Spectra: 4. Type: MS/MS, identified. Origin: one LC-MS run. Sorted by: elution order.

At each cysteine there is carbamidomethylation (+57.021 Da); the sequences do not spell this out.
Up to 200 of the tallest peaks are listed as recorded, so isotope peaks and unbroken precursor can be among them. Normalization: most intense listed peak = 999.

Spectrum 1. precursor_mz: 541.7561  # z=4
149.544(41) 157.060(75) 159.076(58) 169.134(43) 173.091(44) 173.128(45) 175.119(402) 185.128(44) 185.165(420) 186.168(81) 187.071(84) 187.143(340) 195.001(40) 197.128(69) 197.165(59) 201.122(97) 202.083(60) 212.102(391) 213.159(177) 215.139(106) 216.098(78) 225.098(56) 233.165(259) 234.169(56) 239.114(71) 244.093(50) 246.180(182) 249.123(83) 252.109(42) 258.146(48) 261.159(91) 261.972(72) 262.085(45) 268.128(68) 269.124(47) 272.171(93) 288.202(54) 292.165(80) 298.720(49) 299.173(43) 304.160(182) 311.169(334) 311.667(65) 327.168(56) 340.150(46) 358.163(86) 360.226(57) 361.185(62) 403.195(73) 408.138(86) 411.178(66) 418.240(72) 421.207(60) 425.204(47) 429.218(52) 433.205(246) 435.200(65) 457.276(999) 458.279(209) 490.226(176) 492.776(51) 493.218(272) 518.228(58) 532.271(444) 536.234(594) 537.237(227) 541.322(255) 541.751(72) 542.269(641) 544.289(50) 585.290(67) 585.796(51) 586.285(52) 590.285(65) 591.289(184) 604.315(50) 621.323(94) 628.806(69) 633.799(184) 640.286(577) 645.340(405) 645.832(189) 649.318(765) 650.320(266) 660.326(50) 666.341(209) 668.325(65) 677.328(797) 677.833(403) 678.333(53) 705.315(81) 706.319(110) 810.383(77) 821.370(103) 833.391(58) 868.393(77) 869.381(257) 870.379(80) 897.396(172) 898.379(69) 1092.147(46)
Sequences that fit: {"KYEDICPSTHNM(+15.99)NVPNVK at M+2": 0.99}
Cleavages seen: 10 of 17
Fragment ions: 457.276 [y4], 677.328 [y12 2+], 649.318 [b5], 536.234 [b4], 677.833 [y12 2+ isotope], 311.169 [internal NVP], 650.320 [b5 isotope], 537.237 [internal PSTHN], 458.279 [y4 isotope], 246.180 [y2], 621.323 [a5], 408.138 [internal YED], 358.163 [internal EDI], 292.165 [b2], 403.195 [b3-H2O], 628.806 [y11 2+], 585.290 [y10 2+], 668.325 [y12-H2O 2+], 421.207 [b3], 518.228 [b4-H2O], 360.226 [y3], 678.333 [y12 2+ 2nd isotope], 585.796 [y10 2+ isotope], 340.150 [internal EDI-H2O]

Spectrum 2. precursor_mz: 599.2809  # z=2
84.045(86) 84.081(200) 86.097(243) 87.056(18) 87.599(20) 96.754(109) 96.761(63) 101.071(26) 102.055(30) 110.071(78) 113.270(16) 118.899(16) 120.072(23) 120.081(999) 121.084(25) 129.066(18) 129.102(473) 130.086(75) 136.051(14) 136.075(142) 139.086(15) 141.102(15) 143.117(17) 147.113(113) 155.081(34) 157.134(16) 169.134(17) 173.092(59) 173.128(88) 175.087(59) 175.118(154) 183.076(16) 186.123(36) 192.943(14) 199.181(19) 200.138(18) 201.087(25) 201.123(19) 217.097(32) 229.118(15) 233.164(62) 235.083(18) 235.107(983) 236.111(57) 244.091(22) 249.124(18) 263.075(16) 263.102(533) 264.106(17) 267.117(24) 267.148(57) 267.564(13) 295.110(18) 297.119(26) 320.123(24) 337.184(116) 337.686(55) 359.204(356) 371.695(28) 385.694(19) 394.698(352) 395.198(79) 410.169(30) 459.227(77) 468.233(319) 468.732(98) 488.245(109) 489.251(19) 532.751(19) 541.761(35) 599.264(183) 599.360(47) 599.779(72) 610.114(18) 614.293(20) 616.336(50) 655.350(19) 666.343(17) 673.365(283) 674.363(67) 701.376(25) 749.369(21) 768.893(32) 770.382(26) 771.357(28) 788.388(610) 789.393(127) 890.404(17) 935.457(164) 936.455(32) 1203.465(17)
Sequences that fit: {"DFFN(+0.98)GKEPSR": 0.99}
Cleavages seen: 8 of 9
Fragment ions: 120.081 [Imm-F], 235.107 [a2], 788.388 [y7], 263.102 [b2], 359.204 [y3], 394.698 [y7 2+], 468.233 [y8 2+], 673.365 [y6], 84.081 [Imm-K-NH3], 935.457 [y8], 175.118 [y1], 789.393 [y7 isotope], 337.184 [y6 2+], 488.245 [y4], 468.732 [y8 2+ isotope], 84.045 [Imm-E-H2O], 395.198 [y7 2+ isotope], 459.227 [y8-H2O 2+], 674.363 [y6 isotope], 236.111 [a2 isotope], 337.686 [y6 2+ isotope], 616.336 [y5], 186.123 [internal GK], 541.761 [y9 2+], 936.455 [y8 isotope], 102.055 [Imm-E], 410.169 [b3], 771.357 [y7-NH3], 770.382 [y7-H2O], 121.084 [Imm-F isotope], 320.123 [internal FN(+0.98)G], 385.694 [y7-H2O 2+], 489.251 [y4 isotope], 655.350 [y6-H2O], 264.106 [b2 isotope]

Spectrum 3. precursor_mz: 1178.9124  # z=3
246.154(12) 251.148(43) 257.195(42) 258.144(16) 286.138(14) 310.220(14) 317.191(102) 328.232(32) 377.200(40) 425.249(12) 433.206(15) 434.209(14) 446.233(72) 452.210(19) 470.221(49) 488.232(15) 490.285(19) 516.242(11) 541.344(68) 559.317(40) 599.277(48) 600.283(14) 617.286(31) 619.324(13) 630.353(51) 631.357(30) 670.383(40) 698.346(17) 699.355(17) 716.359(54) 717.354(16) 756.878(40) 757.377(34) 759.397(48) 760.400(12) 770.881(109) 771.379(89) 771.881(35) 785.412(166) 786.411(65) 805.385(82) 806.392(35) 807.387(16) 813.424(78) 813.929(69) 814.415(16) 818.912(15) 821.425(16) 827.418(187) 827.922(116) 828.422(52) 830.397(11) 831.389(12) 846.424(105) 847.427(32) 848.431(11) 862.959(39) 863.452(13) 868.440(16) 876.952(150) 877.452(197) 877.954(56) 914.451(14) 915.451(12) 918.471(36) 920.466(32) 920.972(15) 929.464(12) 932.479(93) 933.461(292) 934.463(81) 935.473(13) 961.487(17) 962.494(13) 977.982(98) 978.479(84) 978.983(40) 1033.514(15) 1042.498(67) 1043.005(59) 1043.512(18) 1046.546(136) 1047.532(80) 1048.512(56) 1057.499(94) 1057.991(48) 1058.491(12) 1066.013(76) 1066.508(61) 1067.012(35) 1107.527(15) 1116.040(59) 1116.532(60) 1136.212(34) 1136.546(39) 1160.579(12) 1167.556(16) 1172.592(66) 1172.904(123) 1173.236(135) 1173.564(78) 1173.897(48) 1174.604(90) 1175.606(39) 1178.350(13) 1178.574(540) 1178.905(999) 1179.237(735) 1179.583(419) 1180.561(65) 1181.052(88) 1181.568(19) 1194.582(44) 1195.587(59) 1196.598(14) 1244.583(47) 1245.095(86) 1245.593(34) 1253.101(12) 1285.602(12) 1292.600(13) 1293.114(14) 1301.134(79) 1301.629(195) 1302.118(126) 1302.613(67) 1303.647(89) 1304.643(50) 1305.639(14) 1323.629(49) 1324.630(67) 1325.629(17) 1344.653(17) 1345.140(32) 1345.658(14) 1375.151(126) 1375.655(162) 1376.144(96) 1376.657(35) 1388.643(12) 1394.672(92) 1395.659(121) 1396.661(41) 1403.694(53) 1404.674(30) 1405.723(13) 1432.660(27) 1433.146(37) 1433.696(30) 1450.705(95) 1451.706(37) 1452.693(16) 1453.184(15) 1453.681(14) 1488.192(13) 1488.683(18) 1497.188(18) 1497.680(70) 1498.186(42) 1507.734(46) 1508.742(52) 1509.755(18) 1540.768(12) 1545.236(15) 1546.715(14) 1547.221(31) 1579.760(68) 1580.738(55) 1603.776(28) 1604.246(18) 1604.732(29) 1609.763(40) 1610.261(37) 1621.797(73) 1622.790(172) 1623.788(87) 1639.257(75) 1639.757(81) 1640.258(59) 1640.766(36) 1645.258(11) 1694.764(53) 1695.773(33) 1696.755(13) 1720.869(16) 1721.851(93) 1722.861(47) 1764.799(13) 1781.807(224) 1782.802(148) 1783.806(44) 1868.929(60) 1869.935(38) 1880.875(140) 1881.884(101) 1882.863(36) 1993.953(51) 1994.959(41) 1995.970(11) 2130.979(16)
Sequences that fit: {"KKANVEDFPTCIHLVSDEFEQLSSEALEAAR at M+1": 0.99}
Cleavages seen: 26 of 30
Fragment ions: 1178.905 [p 3+ isotope], 1179.237 [p 3+ 2nd isotope], 1178.574 [p 3+], 933.461 [y9], 1781.807 [y16], 877.452 [b15 2+ isotope], 1301.629 [y23 2+], 827.418 [b14 2+], 785.412 [b7], 1375.655 [y24 2+ isotope], 876.952 [b15 2+], 1782.802 [y16 isotope], 1880.875 [y17], 1046.546 [y10], 1173.236 [p-NH3 3+ isotope], 1375.151 [y24 2+], 1172.904 [p-NH3 3+], 827.922 [b14 2+ isotope], 770.881 [b13 2+], 846.424 [y8], 317.191 [y3], 1881.884 [y17 isotope], 977.982 [b17 2+], 1450.705 [y13], 1057.499 [y19-NH3 2+], 932.479 [b8], 1174.604 [y11], 771.379 [b13 2+ isotope], 1303.647 [y12], 1181.052 [b20 2+ isotope], 1245.095 [b21 2+ isotope], 978.479 [b17 2+ isotope], 1639.757 [y29 2+ isotope], 934.463 [y9 isotope], 1301.134 [b22 2+], 1173.564 [p-NH3 3+ 2nd isotope], 1066.013 [y19 2+], 1639.257 [y29 2+], 446.233 [y4], 1497.680 [y26 2+ isotope], 1579.760 [y14], 541.344 [b5], 1042.498 [b18 2+], 1180.561 [b20 2+], 786.411 [b7 isotope], 1066.508 [y19 2+ isotope], 1116.532 [b19 2+ isotope], 1640.258 [y29 2+ 2nd isotope], 1043.005 [b18 2+ isotope], 1116.040 [b19 2+], 877.954 [b15 2+ 2nd isotope], 1403.694 [b12], 1694.764 [y15], 828.422 [b14 2+ 2nd isotope], 1993.953 [y18], 630.353 [y6], 1304.643 [y12 isotope], 1173.897 [p-NH3 3+ 3rd isotope], 759.397 [y7], 1057.991 [y19-NH3 2+ isotope], 1244.583 [b21 2+], 1783.806 [y16 2nd isotope], 251.148 [internal IH], 257.195 [b2], 1498.186 [y26 2+ 2nd isotope], 1994.959 [y18 isotope], 978.983 [b17 2+ 2nd isotope], 559.317 [y5], 670.383 [b6], 1175.606 [y11 isotope], 1451.706 [y13 isotope], 1640.766 [y29 2+ 3rd isotope], 1067.012 [y19 2+ 2nd isotope], 771.881 [b13 2+ 2nd isotope], 1245.593 [b21 2+ 2nd isotope], 1695.773 [y15 isotope], 920.466 [b16 2+], 328.232 [b3], 847.427 [y8 isotope], 1547.221 [y27 2+ isotope], 1433.696 [y13-NH3], 631.357 [y6 isotope], 1432.660 [y25 2+], 1043.512 [b18 2+ 2nd isotope], 1497.188 [y26 2+], 1488.683 [b26 2+ isotope], 1344.653 [b23 2+], 868.440 [b15-NH3 2+], 920.972 [b16 2+ isotope], 818.912 [b14-NH3 2+], 1033.514 [b18-H2O 2+], 1107.527 [b19-NH3 2+], 1305.639 [y12 2nd isotope], 310.220 [b3-H2O], 1546.715 [y27 2+], 1488.192 [b26 2+], 1292.600 [b22-NH3 2+], 1764.799 [y16-NH3], 935.473 [y9 2nd isotope], 246.154 [y2], 760.400 [y7 isotope], 1540.768 [b13], 1253.101 [y22 2+], 1058.491 [y19-NH3 2+ 2nd isotope], 425.249 [b4-NH3], 1995.970 [y18 2nd isotope], 848.431 [y8 2nd isotope]

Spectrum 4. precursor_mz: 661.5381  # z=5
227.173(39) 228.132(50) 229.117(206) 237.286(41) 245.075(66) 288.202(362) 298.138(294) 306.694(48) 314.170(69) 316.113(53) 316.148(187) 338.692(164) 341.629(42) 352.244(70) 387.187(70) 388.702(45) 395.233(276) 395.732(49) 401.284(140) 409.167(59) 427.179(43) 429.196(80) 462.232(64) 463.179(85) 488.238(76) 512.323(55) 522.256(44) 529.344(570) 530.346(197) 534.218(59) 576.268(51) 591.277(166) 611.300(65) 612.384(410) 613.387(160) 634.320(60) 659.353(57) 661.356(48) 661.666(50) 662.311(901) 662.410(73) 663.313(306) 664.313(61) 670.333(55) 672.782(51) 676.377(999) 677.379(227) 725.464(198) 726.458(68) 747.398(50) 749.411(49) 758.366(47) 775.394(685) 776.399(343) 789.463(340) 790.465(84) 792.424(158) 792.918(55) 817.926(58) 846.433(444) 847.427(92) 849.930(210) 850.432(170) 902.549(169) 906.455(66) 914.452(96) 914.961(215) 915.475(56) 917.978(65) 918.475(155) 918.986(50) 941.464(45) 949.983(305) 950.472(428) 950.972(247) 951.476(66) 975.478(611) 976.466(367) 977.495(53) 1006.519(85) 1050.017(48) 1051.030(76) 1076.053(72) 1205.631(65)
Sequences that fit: {"KAFDEAIAELDSLAEDSYKDSTLIM(+15.99)QLLR at M+2": 0.99}
Cleavages seen: 18 of 28
Fragment ions: 676.377 [y5], 775.394 [b7], 975.478 [b9], 529.344 [y4], 846.433 [b8], 612.384 [y5-CH4SO], 288.202 [y2], 776.399 [b7 isotope], 789.463 [y6], 949.983 [y16 2+], 298.138 [internal LDS-H2O], 395.233 [y6 2+], 677.379 [y5 isotope], 914.961 [y15 2+ isotope], 849.930 [y14 2+], 229.117 [internal LD], 725.464 [y6-CH4SO], 530.346 [y4 isotope], 316.148 [internal LDS], 850.432 [y14 2+ isotope], 902.549 [y7], 591.277 [b5], 338.692 [y5 2+], 613.387 [y5-CH4SO isotope], 792.424 [y13 2+], 918.475 [y16-CH4SO 2+ isotope], 401.284 [y3], 914.452 [y15 2+], 1006.519 [y17 2+], 463.179 [internal AFDE], 790.465 [y6 isotope], 429.196 [internal DEAI], 488.238 [b9 2+], 387.187 [internal DSLA], 314.170 [internal EAI], 245.075 [internal DE], 917.978 [y16-CH4SO 2+], 1205.631 [y10], 462.232 [b4], 659.353 [y5-NH3], 792.918 [y13 2+ isotope], 512.323 [y4-NH3], 316.113 [internal DEA], 747.398 [a7], 395.732 [y6 2+ isotope], 306.694 [y5-CH4SO 2+], 1050.017 [y18 2+], 758.366 [b7-NH3], 941.464 [y16-NH3 2+], 227.173 [internal LI]

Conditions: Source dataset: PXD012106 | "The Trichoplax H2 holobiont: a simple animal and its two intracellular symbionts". The sample derives from Trichoplax sp. H2. The protease used was trypsin. For these measurements the instrument was Q Exactive and fragmentation was done by HCD.